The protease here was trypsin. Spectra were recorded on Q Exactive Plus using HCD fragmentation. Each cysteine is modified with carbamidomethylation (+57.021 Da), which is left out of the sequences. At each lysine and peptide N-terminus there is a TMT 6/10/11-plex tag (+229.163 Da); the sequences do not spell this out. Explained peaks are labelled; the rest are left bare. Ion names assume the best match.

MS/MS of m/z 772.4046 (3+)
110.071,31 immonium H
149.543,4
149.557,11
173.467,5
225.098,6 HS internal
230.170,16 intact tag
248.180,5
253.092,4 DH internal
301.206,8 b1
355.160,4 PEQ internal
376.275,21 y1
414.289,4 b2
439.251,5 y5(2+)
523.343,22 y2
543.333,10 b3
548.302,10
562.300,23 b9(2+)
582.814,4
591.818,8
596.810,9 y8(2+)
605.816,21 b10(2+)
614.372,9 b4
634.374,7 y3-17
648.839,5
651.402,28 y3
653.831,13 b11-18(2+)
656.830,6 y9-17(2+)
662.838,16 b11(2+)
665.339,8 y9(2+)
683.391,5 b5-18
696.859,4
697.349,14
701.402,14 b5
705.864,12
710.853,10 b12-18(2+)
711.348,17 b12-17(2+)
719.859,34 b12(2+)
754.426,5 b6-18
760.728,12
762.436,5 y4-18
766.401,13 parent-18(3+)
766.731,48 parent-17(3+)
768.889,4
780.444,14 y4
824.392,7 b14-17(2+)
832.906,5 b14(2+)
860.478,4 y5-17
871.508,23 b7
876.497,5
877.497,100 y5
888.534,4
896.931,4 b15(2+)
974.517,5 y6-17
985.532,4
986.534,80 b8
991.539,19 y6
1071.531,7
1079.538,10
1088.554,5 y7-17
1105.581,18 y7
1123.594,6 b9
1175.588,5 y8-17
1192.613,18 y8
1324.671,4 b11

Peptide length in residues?
It contains 17 residues.

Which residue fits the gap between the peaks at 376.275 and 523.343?
Measured gap 147.068 versus residue mass 147.068: a match to phenylalanine (F).

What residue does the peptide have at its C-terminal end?
K, that is, lysine.

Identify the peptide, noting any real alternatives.
  ALEASAVDHSNNPEQFK: 99%

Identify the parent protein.
T-complex protein 1 subunit beta (CTHT_0000220, G0RXS5, Chaetomium thermophilum), residues 137 to 153.

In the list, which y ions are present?
y1, y2, y3, y4, y5, y6, y7, y8 and y9.

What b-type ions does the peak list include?
b1, b2, b3, b4, b5, b7, b8, b9, b10, b11, b12, b14 and b15.